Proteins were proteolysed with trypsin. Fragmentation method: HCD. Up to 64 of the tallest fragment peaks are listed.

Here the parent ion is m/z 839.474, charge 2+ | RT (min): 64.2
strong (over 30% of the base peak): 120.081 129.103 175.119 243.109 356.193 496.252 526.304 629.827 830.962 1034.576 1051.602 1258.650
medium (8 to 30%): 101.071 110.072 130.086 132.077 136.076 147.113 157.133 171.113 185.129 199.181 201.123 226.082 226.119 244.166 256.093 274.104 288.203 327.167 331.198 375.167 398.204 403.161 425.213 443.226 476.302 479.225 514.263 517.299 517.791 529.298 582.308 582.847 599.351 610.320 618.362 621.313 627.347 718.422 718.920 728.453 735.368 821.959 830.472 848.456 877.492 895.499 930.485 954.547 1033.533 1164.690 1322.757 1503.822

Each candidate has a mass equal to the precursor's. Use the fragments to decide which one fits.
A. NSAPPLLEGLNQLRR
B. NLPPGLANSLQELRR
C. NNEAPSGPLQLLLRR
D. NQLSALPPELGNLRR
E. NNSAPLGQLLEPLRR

The answer is D.

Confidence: 99%
Fragment assignments: parent-17^2 at 830.96; y9 at 1051.60; b2 at 243.11; y9-17 at 1034.58; y9^2 at 526.30; y1 at 175.12; b3 at 356.19; b5-18 at 496.25; parent-18^2 at 830.47; b6 at 627.35; y9-17^2 at 517.79; y6 at 728.45; b5 at 514.26; b2-17 at 226.08; y12 at 1322.76; b14 at 1503.82; y10^2 at 582.85; b4 at 443.23; y13^2 iso1 at 718.92; y13^2 at 718.42; b6-17 at 610.32; y9-18^2 at 517.30; Q immonium at 101.07; int AL-28 at 157.13; b4-18 at 425.21; int AL at 185.13; y8 at 954.55; y11^2 at 618.36; int LG at 171.11; int LS at 201.12; a6 at 599.35; y10 at 1164.69